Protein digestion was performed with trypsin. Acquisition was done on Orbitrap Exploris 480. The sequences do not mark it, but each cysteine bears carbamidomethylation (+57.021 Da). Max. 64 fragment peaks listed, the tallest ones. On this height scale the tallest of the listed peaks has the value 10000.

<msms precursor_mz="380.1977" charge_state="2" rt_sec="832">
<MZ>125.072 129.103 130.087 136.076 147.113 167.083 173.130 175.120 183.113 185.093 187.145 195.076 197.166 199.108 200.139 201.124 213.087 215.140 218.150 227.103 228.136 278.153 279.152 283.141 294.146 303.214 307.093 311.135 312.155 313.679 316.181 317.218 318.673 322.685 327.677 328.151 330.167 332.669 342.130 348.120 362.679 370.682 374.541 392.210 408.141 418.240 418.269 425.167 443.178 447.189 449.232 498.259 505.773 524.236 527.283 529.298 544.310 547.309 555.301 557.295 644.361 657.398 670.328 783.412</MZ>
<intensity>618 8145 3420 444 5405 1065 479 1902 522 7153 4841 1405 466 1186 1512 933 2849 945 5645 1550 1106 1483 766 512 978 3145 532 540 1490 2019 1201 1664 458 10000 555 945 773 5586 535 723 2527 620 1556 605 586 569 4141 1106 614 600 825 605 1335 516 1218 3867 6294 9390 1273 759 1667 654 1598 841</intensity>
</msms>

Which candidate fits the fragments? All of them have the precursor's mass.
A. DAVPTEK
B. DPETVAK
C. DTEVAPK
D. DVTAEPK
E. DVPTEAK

B, namely DPETVAK.

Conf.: confident
Assigned peaks:
322.685,y6 2+
547.309,y5
129.103,y1-H2O
185.093,a2
218.150,y2
147.113,y1
418.269,y4
529.298,y5-H2O
130.087,y1-NH3
213.087,b2
313.679,y6-H2O 2+
644.361,y6
317.218,y3
227.103,internal-PE
200.139,y2-H2O
312.155,internal-ETV-H2O
195.076,b2-H2O
199.108,internal-PE-CO
425.167,b4-H2O
328.151,internal-PET
201.124,y2-NH3
330.167,internal-ETV
443.178,b4
498.259,internal-PETVA
342.130,b3
524.236,b5-H2O
Probable second peptide in the scan: KLNIDHDKR/3 at m/z 380.21, with y1 175.120, y2 303.214, y3 418.240, y4 555.301, y5 670.328, y6 783.412